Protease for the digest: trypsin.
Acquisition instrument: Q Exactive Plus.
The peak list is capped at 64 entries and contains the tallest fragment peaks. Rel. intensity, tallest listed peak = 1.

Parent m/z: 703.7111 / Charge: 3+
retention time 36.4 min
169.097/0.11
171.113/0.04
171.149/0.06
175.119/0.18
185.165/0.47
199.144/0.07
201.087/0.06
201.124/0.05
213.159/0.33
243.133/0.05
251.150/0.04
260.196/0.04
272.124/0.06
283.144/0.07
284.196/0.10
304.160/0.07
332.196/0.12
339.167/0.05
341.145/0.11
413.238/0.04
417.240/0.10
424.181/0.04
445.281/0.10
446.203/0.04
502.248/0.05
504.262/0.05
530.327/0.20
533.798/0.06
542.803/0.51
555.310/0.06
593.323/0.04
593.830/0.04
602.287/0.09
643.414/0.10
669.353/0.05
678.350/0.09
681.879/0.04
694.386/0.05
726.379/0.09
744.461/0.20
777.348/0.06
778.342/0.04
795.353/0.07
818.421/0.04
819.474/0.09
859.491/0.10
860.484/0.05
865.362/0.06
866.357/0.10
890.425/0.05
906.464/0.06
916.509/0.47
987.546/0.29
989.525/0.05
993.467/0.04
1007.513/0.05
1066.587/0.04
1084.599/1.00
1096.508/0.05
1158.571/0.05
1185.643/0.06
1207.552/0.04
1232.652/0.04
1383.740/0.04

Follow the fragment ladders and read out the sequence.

The precursor ion at m/z 703.7111 carries charge 3+, so its neutral mass is 2108.111 Da.

Reading from the C-terminal end, the y series starts at water plus a proton (19.018):
y1 175.119: +156.101 = R
y2 304.160: +129.041 = E
y3 417.240: +113.080 = L/I
y4 530.327: +113.087 = L/I
y5 643.414: +113.087 = L/I
y6 744.461: +101.047 = T
y7 859.491: +115.030 = D
y8 916.509: +57.018 = G
y9 987.546: +71.037 = A
y10 1084.599: +97.053 = P
y11 1185.643: +101.044 = T
y13 1383.740: +198.097 = a gap that fits P + T (order open)
Delta mass, final y ion to intact peptide (MH+): 725.38 = an unassigned stretch

With a proton (1.007) as the starting point, the b ladder from the N-terminus reads:
b2 213.159: +212.152 = a gap that fits L/I + V (order open)
b3 284.196: +71.037 = A
b4 413.238: +129.042 = E
b6 555.310: +142.072 = tentatively A + A
b7 669.353: +114.043 = N
b8 726.379: +57.026 = G

Sequence with mass gaps: [212.152 Da]AE[142.072 Da]NG[198.097 Da]TPAGDTLLLER. Read L as L or I.

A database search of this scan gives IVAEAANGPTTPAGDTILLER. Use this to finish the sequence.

212.152 Da is IV, whose residues add up to 212.152.
142.072 Da is AA, whose residues add up to 142.074.
198.097 Da is PT, whose residues add up to 198.100.
The peptide's calculated mass is 2108.111 Da.

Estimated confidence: secure, 99%
Annotation: [(175.119, "y1+ +R"), (304.160, "y2+ +E"), (417.240, "y3+ +L"), (530.327, "y4+ +L"), (643.414, "y5+ +I"), (744.461, "y6+ +T"), (859.491, "y7+ +D"), (916.509, "y8+ +G"), (987.546, "y9+ +A"), (1084.599, "y10+ +P"), (542.803, "y10++"), (1185.643, "y11+ +T"), (593.323, "y11++"), (1383.740, "y13+ +PT"), (213.159, "b2+ +IV"), (284.196, "b3+ +A"), (413.238, "b4+ +E"), (555.310, "b6+ +AA"), (669.353, "b7+ +N"), (726.379, "b8+ +G"), (1066.587, "y10-H2O+"), (533.798, "y10-H2O++"), (989.525, "y20-H2O++"), (906.464, "b10-H2O+"), (1007.513, "b11-H2O+"), (185.165, "a2+"), (169.097, "int PA"), (171.113, "int VA"), (201.087, "int AE"), (243.133, "int LE"), (272.124, "int AEA"), (341.145, "int PAGD"), (593.830, "y11++ iso1")]